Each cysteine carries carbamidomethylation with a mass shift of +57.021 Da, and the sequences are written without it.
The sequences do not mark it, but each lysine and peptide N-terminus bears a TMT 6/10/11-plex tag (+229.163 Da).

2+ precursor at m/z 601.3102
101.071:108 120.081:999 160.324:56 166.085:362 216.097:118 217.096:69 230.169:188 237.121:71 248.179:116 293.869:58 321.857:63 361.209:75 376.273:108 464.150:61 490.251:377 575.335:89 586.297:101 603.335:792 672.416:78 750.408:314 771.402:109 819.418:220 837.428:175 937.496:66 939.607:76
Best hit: MELFSQAF (0.99)
Elemental formula: C53[13C]4H85N10[15N]O15S; Intensity explained: 80%; Bonds covered: 7 of 7; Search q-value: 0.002
What each peak is:
  101.071 imm. Q
  120.081 imm. F
  166.085 y1
  216.097 internal-SQ
  230.169 tag ion
  237.121 y2
  361.209 b1
  490.251 b2
  575.335 a3
  603.335 b3
  750.408 b4
  819.418 b5-H2O
  837.428 b5

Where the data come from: Origin (species): Gallus gallus. The study examines how reticuloendotheliosis virus infection changes the proteome of the chicken bursa of Fabricius over time. Uninfected control chickens were compared with chickens 7, 14, 21 and 28 days after intraperitoneal infection, three chickens per group, using TMT labelling with all groups pooled in each multiplexed set. Proteins were cut into peptides with trypsin. The spectra come from Q Exactive Plus, and fragmentation was by HCD.